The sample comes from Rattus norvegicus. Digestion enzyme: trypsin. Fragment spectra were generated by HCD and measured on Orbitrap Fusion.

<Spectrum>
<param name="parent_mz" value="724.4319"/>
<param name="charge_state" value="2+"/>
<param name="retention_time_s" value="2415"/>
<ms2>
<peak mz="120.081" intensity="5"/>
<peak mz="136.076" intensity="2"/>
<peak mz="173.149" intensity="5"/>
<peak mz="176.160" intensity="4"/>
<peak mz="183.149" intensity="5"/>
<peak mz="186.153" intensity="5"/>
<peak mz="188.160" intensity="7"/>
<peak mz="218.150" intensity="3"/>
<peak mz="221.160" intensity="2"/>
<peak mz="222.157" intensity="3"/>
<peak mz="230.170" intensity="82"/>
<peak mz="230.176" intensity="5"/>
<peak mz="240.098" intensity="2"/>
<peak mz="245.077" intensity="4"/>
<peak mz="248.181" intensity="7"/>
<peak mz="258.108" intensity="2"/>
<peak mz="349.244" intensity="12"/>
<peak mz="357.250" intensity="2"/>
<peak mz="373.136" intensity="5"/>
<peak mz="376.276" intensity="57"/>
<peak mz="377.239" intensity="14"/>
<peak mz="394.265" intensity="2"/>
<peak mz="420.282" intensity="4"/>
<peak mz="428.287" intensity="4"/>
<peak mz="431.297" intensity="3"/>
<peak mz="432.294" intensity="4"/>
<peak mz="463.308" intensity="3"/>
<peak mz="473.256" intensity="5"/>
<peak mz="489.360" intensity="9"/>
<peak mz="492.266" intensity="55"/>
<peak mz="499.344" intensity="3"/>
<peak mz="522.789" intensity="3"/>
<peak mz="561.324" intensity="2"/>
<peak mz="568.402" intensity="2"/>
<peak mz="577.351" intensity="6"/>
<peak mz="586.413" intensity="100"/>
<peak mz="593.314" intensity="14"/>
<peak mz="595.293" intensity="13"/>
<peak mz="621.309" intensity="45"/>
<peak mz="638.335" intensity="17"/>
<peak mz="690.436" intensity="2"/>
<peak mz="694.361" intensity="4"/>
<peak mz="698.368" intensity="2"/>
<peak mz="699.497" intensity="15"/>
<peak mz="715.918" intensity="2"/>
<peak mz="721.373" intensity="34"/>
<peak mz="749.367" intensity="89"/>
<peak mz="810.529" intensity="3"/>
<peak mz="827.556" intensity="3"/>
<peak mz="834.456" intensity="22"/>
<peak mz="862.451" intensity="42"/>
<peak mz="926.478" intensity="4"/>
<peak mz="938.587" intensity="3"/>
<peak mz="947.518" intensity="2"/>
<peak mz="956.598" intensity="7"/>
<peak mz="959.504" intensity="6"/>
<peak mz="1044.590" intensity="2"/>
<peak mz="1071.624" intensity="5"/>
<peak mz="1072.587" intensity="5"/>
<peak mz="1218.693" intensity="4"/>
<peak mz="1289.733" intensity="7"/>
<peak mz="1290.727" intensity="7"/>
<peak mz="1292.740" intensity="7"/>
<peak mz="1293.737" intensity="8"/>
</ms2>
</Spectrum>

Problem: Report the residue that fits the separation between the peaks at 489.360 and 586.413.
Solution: The step is 97.053; proline (P) has residue mass 97.053 and matches it.

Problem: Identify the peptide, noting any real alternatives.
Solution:
* [TMT6plex]-FDEQLPIK[TMT6plex]	very strong

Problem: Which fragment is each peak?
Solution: 120.081 (imm. F); 230.170 (whole tag); 240.098 (int. EQ-H2O); 245.077 (int. DE); 258.108 (int. EQ); 349.244 (a1); 373.136 (int. DEQ); 376.276 (y1); 377.239 (b1); 489.360 (y2); 492.266 (b2); 568.402 (y3-H2O); 586.413 (y3); 593.314 (a3); 621.309 (b3); 699.497 (y4); 715.918 (parent-NH3^2); 721.373 (a4); 749.367 (b4); 810.529 (y5-NH3); 827.556 (y5); 834.456 (a5); 862.451 (b5); 938.587 (y6-H2O); 956.598 (y6); 959.504 (b6); 1044.590 (a7); 1071.624 (y7); 1072.587 (b7)
Probable co-eluting peptide: [TMT6plex]-ENPQLDISPPC[Carbamidomethyl]LGGSK[TMT6plex], charge 3, m/z 724.06; its peaks: 463.308 (y2); 473.256 (b2); 577.351 (y4); 690.436 (y5); 698.368 (b4); 926.478 (b6); 947.518 (y7)